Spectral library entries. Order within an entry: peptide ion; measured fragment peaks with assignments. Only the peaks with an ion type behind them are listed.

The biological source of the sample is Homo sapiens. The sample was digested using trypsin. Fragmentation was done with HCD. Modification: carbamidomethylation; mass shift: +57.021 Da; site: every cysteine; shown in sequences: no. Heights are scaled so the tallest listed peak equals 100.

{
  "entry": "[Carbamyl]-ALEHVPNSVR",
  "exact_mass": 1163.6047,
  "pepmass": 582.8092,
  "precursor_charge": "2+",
  "peaks": [[102.055, 3.6, "immonium E"], [110.072, 74.1, "immonium H"], [115.050, 5.8, "b1"], [158.093, 3.8, "y1-NH3"], [175.119, 22.0, "y1"], [200.140, 5.1, "a2"], [209.140, 17.4, "int HV-CO"], [212.103, 3.2, "int PN"], [228.134, 11.2, "b2"], [237.135, 13.8, "int HV"], [239.114, 3.7, "int EH-CO"], [243.134, 3.2, "int LE"], [249.098, 10.5, "int EH-H2O"], [257.160, 1.5, "y2-NH3"], [267.109, 15.6, "int EH"], [274.187, 1.8, "y2"], [281.124, 1.6, "int PNS-H2O"], [299.135, 5.2, "int PNS"], [344.194, 1.1, "y3-NH3"], [348.167, 1.4, "int EHV-H2O"], [357.177, 3.2, "b3"], [361.219, 1.3, "y3"], [366.176, 4.9, "int EHV"], [380.193, 9.1, "int LEH"], [398.204, 3.1, "int VPNS"], [404.726, 6.2, "y7++"], [458.235, 1.2, "y4-NH3"], [466.241, 4.1, "a4"], [479.262, 1.3, "int LEHV"], [494.236, 12.7, "b4"], [554.302, 1.3, "y5-H2O"], [555.287, 10.4, "y5-NH3"], [572.315, 100.0, "y5"], [593.304, 1.5, "b5"], [654.355, 1.4, "y6-NH3"], [671.383, 31.6, "y6"], [808.443, 18.5, "y7"], [937.483, 7.9, "y8"]]
}
Confidence in the match: 99%